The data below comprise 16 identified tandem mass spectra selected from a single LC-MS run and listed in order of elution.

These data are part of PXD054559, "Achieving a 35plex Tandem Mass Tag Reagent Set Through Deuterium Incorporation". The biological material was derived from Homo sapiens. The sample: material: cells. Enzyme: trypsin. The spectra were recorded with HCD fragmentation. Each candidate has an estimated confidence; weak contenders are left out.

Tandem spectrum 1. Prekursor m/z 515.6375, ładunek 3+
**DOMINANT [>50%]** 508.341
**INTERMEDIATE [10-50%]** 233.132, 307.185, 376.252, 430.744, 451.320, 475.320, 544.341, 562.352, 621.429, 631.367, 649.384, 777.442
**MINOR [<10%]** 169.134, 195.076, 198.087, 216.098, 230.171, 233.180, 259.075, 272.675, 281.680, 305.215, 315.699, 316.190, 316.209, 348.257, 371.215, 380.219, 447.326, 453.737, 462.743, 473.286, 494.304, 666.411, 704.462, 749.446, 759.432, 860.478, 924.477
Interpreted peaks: 198.087 SQ-H2O internal, 216.098 SQ internal, 305.215 intact tag, 348.257 a1, 376.252 b1, 447.326 a2, 451.320 y1, 475.320 b2, 494.304 precursor-CH4SO+++, 508.341 y2, 544.341 b3-H2O, 562.352 b3, 621.429 y3, 631.367 b4-H2O, 649.384 b4, 704.462 y4-CH4SO, 749.446 a5, 759.432 b5-H2O, 777.442 b5, 860.478 b6-CH4SO, 924.477 b6
Possible sequences:
1) [TMTpro]-AVSSQM[Oxidation]IGK[TMTpro] | 99%

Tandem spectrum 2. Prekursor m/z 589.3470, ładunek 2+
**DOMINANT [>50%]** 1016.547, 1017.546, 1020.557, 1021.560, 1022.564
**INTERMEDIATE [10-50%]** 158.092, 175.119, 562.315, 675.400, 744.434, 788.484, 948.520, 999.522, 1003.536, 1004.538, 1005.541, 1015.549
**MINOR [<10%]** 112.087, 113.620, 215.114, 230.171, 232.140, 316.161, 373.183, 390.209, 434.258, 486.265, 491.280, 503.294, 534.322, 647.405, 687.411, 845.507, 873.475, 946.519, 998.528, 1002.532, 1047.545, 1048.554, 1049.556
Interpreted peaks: 112.087 immonium R-NH3, 158.092 y1-NH3, 175.119 y1, 215.114 y2-NH3, 232.140 y2, 316.161 y3-NH3, 373.183 y4-NH3, 390.209 y4, 434.258 b1, 486.265 y5-NH3, 491.280 b2, 503.294 y5, 534.322 a3, 562.315 b3, 647.405 a4, 675.400 b4, 687.411 y7, 744.434 y8, 788.484 b5, 845.507 b6
Possible sequences:
1) [TMTpro]-EGAILGTGR | 99%

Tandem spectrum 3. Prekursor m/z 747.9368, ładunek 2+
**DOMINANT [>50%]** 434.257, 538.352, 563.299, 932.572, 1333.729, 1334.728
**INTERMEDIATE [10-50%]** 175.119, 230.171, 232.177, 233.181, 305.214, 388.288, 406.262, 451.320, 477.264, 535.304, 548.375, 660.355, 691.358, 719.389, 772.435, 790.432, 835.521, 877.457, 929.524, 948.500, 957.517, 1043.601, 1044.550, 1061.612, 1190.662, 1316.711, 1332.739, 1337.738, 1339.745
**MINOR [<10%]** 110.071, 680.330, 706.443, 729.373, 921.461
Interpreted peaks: 305.214 intact tag, 406.262 a1, 434.257 b1, 451.320 y1, 535.304 a2, 538.352 y2, 563.299 b2, 660.355 b3, 729.373 b4-H2O, 835.521 y5, 929.524 a6, 932.572 y6, 957.517 b6, 1043.601 y7-H2O, 1044.550 b7, 1061.612 y7
Possible sequences:
1) [TMTpro]-EEPSPISK[TMTpro] | 98%

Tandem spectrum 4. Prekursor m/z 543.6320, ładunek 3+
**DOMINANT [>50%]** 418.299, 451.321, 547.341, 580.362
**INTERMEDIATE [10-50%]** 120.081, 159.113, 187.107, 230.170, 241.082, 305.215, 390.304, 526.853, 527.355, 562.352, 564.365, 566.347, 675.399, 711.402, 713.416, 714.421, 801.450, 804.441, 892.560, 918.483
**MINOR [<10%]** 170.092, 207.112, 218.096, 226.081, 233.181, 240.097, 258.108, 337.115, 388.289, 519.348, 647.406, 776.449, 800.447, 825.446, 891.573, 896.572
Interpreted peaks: 240.097 EQ-H2O internal, 258.108 EQ internal, 305.215 intact tag, 390.304 a1, 418.299 b1, 451.321 y1, 519.348 a2, 547.341 b2, 562.352 y2-H2O, 580.362 y2, 647.406 a3, 675.399 b3, 711.402 y3, 776.449 a4, 804.441 b4, 825.446 y4, 918.483 b5
Possible sequences:
1) [TMTpro]-LEQENMEK[TMTpro] | 99%

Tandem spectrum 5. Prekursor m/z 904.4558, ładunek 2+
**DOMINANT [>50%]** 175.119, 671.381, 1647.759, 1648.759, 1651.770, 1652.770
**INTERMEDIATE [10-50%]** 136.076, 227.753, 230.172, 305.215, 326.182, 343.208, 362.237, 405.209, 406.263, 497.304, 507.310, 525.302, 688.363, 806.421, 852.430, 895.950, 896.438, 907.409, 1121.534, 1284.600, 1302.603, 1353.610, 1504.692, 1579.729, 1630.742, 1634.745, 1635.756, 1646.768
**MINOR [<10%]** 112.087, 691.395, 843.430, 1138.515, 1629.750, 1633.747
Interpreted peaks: 112.087 immonium R-NH3, 136.076 immonium Y, 175.119 y1, 305.215 intact tag, 326.182 y3-NH3, 343.208 y3, 362.237 b1, 497.304 a2, 525.302 b2, 671.381 y7, 688.363 b3, 843.430 y9
Possible sequences:
1) [TMTpro]-GYYYNGDSAGLPAR | 90%

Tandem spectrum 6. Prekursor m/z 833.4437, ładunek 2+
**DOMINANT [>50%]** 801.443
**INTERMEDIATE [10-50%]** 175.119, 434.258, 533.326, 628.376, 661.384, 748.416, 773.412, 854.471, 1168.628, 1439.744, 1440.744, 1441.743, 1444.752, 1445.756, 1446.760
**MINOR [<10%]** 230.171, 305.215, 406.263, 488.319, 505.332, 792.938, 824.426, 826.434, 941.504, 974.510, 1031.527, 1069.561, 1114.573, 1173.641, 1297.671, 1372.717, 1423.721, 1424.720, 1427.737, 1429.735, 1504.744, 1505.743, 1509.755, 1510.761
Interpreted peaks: 175.119 y1, 305.215 intact tag, 406.263 a1, 434.258 b1, 488.319 y4, 505.332 a2, 533.326 b2, 628.376 y6-CH4SO, 661.384 b3, 748.416 b4, 801.443 precursor-CH4SO++, 854.471 y8-CH4SO, 941.504 y9-CH4SO, 974.510 b6, 1031.527 b7, 1069.561 y10-CH4SO, 1114.573 b8-CH4SO, 1168.628 y11-CH4SO
Possible sequences:
1) [TMTpro]-EVQSPEGM[Oxidation]ISLR | 99%

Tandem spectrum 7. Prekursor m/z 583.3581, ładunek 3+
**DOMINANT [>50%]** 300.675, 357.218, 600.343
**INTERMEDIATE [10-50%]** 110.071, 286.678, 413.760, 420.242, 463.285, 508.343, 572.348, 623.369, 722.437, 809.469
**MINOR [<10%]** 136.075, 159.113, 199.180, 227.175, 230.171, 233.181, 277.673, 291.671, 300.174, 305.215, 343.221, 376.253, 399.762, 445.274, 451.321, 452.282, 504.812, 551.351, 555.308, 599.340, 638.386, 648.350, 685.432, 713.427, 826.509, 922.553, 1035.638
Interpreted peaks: 110.071 immonium H, 199.180 IL-CO internal, 227.175 IL internal, 291.671 b3-H2O++, 300.675 b3++, 305.215 intact tag, 357.218 b4++, 376.253 b1, 413.760 b5++, 445.274 b2-H2O, 451.321 y1, 463.285 b2, 504.812 b7-H2O++, 508.343 y2, 572.348 a3, 600.343 b3, 623.369 y3, 685.432 a4, 713.427 b4, 722.437 y4, 809.469 y5, 826.509 b5, 922.553 y6, 1035.638 y7
Possible sequences:
1) [TMTpro]-ASHILISVDGK[TMTpro] | 99%

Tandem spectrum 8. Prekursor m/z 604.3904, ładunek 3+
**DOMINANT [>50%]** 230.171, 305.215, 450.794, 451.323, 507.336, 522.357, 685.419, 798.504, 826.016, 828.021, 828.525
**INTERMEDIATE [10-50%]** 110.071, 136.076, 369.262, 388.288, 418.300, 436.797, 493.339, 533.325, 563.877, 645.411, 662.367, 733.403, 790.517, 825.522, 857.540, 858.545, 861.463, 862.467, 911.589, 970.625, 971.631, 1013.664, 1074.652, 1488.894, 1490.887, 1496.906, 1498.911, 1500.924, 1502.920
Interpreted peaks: 136.076 immonium Y, 305.215 intact tag, 369.262 b1++, 450.794 b2++, 451.323 y1, 507.336 b3++, 522.357 y2, 563.877 b4++, 645.411 b5++, 685.419 y3, 798.504 y4, 911.589 y5, 1013.664 b3, 1074.652 y6
Possible sequences:
1) [TMTpro]-K[TMTpro]YIIYAK[TMTpro] | 99%

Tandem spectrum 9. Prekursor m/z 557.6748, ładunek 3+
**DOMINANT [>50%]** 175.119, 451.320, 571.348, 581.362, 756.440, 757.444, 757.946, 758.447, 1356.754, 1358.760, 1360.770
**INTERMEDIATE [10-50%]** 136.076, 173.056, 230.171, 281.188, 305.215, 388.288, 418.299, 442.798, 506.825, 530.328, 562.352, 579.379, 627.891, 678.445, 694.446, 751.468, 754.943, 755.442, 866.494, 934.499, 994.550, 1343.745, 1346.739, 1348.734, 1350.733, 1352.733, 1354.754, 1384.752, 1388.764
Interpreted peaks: 175.119 y1, 305.215 intact tag, 442.798 b2++, 506.825 b3++, 530.328 y4, 571.348 b4++, 627.891 b5++, 934.499 y7
Possible sequences:
1) [TMTpro]-K[TMTpro]FQEILER | 99%

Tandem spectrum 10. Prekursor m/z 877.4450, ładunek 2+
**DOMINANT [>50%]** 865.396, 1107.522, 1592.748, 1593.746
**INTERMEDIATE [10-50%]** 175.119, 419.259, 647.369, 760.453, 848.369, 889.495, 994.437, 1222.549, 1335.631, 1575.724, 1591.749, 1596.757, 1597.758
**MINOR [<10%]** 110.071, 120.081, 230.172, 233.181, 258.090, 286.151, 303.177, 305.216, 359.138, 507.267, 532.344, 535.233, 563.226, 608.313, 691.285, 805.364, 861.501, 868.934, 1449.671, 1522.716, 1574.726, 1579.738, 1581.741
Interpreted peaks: 120.081 immonium F, 175.119 y1, 258.090 PC[Carbamidomethyl] internal, 286.151 y2-NH3, 303.177 y2, 305.216 intact tag, 359.138 PC[Carbamidomethyl]T internal, 419.259 b1, 507.267 y4, 532.344 b2, 563.226 PC[Carbamidomethyl]TGF internal, 608.313 y5, 647.369 b3, 691.285 PC[Carbamidomethyl]TGFQ internal, 760.453 b4, 848.369 y7-NH3, 861.501 a5, 865.396 y7, 868.934 precursor-NH3++, 889.495 b5, 994.437 y8, 1107.522 y9, 1222.549 y10, 1335.631 y11
Possible sequences:
1) [TMTpro]-NLDLEPC[Carbamidomethyl]TGFQR | 99%

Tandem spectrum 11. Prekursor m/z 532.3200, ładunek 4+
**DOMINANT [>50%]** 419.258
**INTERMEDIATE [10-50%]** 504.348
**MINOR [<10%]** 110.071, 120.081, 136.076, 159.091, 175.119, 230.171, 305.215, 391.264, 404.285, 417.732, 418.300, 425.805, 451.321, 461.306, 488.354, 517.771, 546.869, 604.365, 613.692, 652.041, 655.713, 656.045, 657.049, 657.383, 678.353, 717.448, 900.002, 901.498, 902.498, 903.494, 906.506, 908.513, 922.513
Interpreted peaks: 120.081 immonium F, 175.119 y1, 305.215 intact tag, 417.732 y6++, 418.300 b1, 425.805 b2++, 517.771 y8++, 546.869 b4++, 613.692 b10+++, 678.353 y5
Possible sequences:
1) [TMTpro]-IK[TMTpro]LEAERFENLR | 90%

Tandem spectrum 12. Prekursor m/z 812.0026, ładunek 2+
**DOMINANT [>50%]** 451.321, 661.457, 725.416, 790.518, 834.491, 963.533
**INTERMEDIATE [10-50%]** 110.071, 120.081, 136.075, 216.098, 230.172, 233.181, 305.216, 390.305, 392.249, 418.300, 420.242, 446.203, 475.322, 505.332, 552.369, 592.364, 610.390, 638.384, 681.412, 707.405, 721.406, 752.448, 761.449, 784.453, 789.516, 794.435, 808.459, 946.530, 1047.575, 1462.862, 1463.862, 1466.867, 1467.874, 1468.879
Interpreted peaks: 305.216 intact tag, 392.249 b1, 451.321 y1, 505.332 b2, 592.364 b3, 789.516 y4, 834.491 b5
Possible sequences:
1) [TMTpro]-SISLEPLQK[TMTpro] | 98%

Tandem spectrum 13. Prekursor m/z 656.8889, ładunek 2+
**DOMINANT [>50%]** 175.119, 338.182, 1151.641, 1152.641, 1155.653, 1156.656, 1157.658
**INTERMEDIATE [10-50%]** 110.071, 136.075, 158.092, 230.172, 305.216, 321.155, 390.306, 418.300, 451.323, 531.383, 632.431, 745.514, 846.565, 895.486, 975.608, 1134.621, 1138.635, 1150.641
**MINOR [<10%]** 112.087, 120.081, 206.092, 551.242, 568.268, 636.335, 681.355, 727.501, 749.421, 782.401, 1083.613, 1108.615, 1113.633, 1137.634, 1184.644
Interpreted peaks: 112.087 immonium R-NH3, 136.075 immonium Y, 158.092 y1-NH3, 175.119 y1, 305.216 intact tag, 321.155 y2-NH3, 338.182 y2, 390.306 a1, 418.300 b1, 531.383 b2, 551.242 y4-NH3, 568.268 y4, 632.431 b3, 681.355 y5, 727.501 b4-H2O, 745.514 b4, 782.401 y6, 846.565 b5, 895.486 y7, 975.608 b6
Possible sequences:
1) [TMTpro]-ILTLTEYR | 90%

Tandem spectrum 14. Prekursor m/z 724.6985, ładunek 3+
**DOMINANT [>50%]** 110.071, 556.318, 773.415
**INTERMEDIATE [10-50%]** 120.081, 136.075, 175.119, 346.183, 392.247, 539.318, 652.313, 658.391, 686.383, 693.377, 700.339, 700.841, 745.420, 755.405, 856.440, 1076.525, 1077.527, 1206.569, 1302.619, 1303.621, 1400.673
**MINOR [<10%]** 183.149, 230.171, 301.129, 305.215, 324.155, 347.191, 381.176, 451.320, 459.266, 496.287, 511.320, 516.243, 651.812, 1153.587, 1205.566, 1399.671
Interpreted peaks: 110.071 immonium H, 120.081 immonium F, 136.075 immonium Y, 175.119 y1, 301.129 YH internal, 305.215 intact tag, 324.155 PPE internal, 346.183 y4, 347.191 y7++, 381.176 PPEG internal, 392.247 b1, 459.266 y5, 511.320 a2, 539.318 b2, 556.318 y6, 651.812 y12++, 658.391 a3, 686.383 b3, 693.377 y7, 700.339 y13++, 745.420 a4, 755.405 b4-H2O, 773.415 b4, 856.440 y8, 1076.525 y10, 1077.527 y10 M+1, 1153.587 b8, 1205.566 y11, 1302.619 y12, 1303.621 y12 M+1, 1399.671 y13
Possible sequences:
1) [TMTpro]-SFFSPPEGYYHPLGGGR | 99%

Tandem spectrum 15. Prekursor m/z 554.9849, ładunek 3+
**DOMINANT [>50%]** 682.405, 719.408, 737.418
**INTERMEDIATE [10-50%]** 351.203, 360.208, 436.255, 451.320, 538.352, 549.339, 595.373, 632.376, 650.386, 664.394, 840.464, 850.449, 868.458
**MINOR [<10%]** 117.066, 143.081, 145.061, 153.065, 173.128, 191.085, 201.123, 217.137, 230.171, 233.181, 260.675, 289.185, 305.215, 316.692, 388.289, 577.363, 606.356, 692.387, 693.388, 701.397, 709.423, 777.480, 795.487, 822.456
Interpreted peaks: 117.066 SG-CO internal, 145.061 SG internal, 173.128 LS-CO internal, 201.123 LS internal, 260.675 y2-H2O++, 289.185 y3-H2O++, 305.215 intact tag, 436.255 b1, 451.320 y1, 538.352 y2, 549.339 b2, 577.363 y3-H2O, 595.373 y3, 632.376 b3-H2O, 650.386 b3, 664.394 y4-H2O, 682.405 y4, 709.423 a4, 719.408 b4-H2O, 737.418 b4, 777.480 y5-H2O, 795.487 y5, 840.464 a5, 850.449 b5-H2O, 868.458 b5
Possible sequences:
1) [TMTpro]-MLTSMLSGSK[TMTpro] | 99%

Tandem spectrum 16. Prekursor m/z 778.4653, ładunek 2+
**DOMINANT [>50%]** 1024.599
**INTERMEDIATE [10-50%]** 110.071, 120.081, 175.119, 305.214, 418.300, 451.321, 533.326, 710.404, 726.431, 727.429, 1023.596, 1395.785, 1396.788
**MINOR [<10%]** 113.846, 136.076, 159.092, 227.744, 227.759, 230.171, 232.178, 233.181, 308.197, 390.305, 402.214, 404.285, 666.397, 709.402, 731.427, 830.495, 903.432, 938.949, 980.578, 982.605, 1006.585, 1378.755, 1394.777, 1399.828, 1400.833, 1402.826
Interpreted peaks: 120.081 immonium F, 175.119 y1, 305.214 intact tag, 308.197 PPL internal, 390.305 a1, 402.214 y3-NH3, 418.300 b1, 533.326 b2, 709.402 y6-NH3, 726.431 y6, 731.427 b4, 830.495 b5, 1006.585 b7-H2O, 1023.596 y9, 1024.599 b7
Possible sequences:
1) [TMTpro]-LDPTVPPLPFR | 98%